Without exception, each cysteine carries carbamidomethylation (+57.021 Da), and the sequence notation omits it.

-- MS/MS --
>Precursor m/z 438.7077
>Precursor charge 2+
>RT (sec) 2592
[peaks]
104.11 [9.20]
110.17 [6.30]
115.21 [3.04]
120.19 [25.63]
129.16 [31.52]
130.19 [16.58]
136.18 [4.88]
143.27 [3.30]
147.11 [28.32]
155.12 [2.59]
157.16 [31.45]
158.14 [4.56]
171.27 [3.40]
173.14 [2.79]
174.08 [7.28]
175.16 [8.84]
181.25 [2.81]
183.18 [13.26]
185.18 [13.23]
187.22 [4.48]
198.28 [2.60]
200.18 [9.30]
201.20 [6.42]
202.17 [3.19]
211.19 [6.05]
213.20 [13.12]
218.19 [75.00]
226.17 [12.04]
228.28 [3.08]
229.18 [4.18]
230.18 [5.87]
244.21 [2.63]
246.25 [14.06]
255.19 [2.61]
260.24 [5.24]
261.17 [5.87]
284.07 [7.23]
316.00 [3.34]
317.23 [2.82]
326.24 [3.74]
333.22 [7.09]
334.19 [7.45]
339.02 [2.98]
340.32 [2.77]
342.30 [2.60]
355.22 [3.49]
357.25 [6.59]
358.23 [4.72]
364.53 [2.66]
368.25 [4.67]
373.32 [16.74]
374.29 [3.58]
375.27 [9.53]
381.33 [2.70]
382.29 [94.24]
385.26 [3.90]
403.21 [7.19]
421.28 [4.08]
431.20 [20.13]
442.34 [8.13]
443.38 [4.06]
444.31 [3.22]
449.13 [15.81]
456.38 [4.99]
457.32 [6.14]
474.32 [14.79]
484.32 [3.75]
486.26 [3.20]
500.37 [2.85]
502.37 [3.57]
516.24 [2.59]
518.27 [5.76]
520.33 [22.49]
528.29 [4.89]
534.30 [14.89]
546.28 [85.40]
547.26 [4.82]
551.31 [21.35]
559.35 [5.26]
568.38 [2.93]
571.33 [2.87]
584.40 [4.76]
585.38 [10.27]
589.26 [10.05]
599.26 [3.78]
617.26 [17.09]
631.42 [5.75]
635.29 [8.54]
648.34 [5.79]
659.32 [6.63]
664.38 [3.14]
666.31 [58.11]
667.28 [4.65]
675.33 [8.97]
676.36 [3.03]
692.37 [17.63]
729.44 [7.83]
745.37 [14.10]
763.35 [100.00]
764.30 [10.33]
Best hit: LPDW(diox)DAK
Probability correct: 0.90
PTMs: dioxidation on W4 | Theoretical neutral mass: 875.4025 Da | Precursor mass error: -1.9 ppm | Explained intensity: 42% | Precursor neutral mass: 875.401 Da
Annotation: 129.16 -> y1-H2O+; 147.11 -> y1+; 183.18 -> a2+; 200.18 -> y2-H2O+; 211.19 -> b2+; 218.19 -> y2+; 326.24 -> b3+; 333.22 -> y3+; 382.29 -> y6++; 551.31 -> y4+; 659.32 -> b5+; 666.31 -> y5+; 667.28 -> y5+ isotope; 745.37 -> y6-H2O+; 763.35 -> y6+; 764.30 -> y6+ isotope

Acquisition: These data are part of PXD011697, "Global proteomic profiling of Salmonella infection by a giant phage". Recorded for this sample: organism: Salmonella enterica serovar Typhimurium; material: cells; medium: M9CA medium with glucose. Proteolytic enzyme: trypsin. Spectra from Orbitrap Fusion Lumos. Fragments were measured at unit resolution, so match them within 0.5 m/z.